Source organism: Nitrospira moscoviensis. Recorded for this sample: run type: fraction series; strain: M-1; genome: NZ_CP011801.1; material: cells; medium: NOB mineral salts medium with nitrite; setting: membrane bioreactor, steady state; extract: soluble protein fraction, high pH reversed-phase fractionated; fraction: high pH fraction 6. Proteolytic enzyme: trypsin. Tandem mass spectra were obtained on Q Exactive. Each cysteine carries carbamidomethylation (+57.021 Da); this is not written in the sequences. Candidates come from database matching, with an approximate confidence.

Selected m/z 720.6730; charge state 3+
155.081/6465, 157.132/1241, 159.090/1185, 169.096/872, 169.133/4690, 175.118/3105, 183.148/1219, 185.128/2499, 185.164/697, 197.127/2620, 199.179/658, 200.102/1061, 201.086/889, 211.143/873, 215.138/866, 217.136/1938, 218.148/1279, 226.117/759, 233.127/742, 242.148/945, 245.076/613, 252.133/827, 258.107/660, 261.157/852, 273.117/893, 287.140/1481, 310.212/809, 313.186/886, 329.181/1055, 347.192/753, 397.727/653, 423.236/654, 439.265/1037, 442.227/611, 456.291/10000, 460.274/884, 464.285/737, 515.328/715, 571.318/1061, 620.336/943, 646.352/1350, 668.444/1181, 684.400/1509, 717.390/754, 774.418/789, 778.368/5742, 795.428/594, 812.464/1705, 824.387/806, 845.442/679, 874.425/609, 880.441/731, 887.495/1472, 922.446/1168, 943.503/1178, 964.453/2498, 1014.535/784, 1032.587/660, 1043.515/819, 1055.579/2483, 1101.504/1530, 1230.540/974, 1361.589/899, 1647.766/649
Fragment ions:
175.118,y1
423.236,y3
778.368,y6
964.453,y7
1101.504,y8
1230.540,y9
1361.589,y10
155.081,b2
310.212,internal-PVL
159.090,immonium W
First choice: GPYPVLTAMEHWPEEFTR
Confidence: 0.90
Mods: none
Theoretical neutral mass: 2159.0146 Da
Precursor error: -8.1 ppm
Share of listed intensity explained: 26%
Bond coverage: 8 of 17
Protein match: Formate dehydrogenase, beta subunit (fdsB, A0A0K2GGX0)
Taxon: Nitrospira moscoviensis